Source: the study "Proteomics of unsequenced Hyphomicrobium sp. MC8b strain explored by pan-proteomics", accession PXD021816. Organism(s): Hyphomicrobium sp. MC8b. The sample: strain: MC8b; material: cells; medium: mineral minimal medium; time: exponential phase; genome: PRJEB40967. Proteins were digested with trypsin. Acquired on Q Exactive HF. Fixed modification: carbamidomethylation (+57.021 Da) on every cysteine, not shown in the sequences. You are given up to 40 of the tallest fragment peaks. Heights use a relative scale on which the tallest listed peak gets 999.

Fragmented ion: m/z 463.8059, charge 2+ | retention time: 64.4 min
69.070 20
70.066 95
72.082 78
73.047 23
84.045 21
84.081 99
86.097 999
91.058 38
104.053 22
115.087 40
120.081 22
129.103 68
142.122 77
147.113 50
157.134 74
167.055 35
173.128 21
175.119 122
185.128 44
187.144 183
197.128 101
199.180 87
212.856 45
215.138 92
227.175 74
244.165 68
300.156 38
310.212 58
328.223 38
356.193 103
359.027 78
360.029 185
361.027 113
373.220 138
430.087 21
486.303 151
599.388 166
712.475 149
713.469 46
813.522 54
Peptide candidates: {"ITLLLPTR": 0.99}
Modified residues: none | Molecular formula: C43H79N11O11 | Theoretical neutral mass: 925.5961 Da | Precursor error: +1.3 ppm | Precursor neutral mass: 925.597 Da
Matched peaks:
  175.119 y1
  373.220 y3
  486.303 y4
  599.388 y5
  712.475 y6
  813.522 y7
  215.138 b2
  328.223 b3
  356.193 y3-NH3
  197.128 b2-H2O
  310.212 b3-H2O
  187.144 a2
  199.180 int(LL-CO)
  227.175 int(LL)
  70.066 P immonium
  86.097 L/I immonium